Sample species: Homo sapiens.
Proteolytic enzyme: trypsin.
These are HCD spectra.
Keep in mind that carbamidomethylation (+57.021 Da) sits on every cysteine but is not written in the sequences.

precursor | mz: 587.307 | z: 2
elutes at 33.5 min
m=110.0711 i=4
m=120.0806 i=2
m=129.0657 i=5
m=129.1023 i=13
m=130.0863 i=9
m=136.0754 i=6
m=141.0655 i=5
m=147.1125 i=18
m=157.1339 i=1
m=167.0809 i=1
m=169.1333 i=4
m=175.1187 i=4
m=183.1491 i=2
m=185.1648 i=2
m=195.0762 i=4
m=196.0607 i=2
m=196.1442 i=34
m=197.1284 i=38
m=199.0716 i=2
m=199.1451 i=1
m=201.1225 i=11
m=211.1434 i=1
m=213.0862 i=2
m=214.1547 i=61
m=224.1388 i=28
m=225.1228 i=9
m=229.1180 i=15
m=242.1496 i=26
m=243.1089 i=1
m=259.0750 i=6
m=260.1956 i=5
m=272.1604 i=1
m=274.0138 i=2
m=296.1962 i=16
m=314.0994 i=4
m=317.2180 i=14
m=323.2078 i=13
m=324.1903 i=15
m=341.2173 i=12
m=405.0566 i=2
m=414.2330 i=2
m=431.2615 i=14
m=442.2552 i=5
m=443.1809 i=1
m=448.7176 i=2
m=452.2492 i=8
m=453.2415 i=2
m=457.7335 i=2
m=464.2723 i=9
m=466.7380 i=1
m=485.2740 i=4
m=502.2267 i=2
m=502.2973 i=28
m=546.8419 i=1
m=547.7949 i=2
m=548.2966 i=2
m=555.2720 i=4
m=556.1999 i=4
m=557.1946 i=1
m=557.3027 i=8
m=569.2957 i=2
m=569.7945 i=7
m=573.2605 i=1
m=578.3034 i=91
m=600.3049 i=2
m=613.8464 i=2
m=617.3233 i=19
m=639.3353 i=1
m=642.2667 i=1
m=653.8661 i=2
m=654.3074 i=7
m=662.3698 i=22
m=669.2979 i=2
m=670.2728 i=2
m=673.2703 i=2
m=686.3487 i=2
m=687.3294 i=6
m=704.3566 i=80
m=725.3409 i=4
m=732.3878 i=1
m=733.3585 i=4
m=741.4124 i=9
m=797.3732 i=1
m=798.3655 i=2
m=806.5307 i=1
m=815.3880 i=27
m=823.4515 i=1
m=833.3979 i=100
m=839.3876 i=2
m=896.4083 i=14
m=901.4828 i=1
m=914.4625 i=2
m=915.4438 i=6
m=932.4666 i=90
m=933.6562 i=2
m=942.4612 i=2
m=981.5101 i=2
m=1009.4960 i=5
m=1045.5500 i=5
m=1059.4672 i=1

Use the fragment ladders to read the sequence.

The neutral mass of the precursor (m/z 587.307, 2+) is 1172.599 Da.

y series read C-terminus first; origin at water plus a proton (19.018):
y1 147.1125: +128.0947 = K
y2 260.1956: +113.0831 = L/I
y3 317.2180: +57.0224 = G
y4 431.2615: +114.0435 = N
y5 502.2973: +71.0358 = A
y6 617.3233: +115.0260 = D
y7 704.3566: +87.0333 = S
y8 833.3979: +129.0413 = E
y9 932.4666: +99.0687 = V
y10 1045.5500: +113.0834 = L/I
Whole peptide (MH+) minus the last y ion: 128.06 = Q

b series, N-terminal end first, starting from the mass of a proton (1.007):
b2 242.1496: +241.1423 = a gap that fits L/I + Q (order open)
b3 341.2173: +99.0677 = V

The matched peptide reads QLVESDANGLK and has a calculated mass of 1172.604 Da. The ladders do not distinguish L from I.

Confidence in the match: 0.99
Peak assignments: 147.11 is y1, 260.20 is y2, 317.22 is y3, 431.26 is y4, 502.30 is y5, 617.32 is y6, 704.36 is y7, 833.40 is y8, 932.47 is y9, 466.74 is y9++, 1045.55 is y10, 242.15 is b2, 341.22 is b3, 129.10 is y1-H2O, 130.09 is y1-NH3, 414.23 is y4-NH3, 485.27 is y5-NH3, 686.35 is y7-H2O, 687.33 is y7-NH3, 815.39 is y8-H2O, 914.46 is y9-H2O, 915.44 is y9-NH3, 457.73 is y9-H2O++, 224.14 is b2-H2O, 225.12 is b2-NH3, 323.21 is b3-H2O, 324.19 is b3-NH3, 452.25 is b4-H2O, 654.31 is b6-H2O, 725.34 is b7-H2O, 839.39 is b8-H2O, 896.41 is b9-H2O, 1009.50 is b10-H2O, 214.15 is a2, 578.30 is p-H2O++, 201.12 is internal VE-CO, 229.12 is internal VE, 243.11 is internal ANG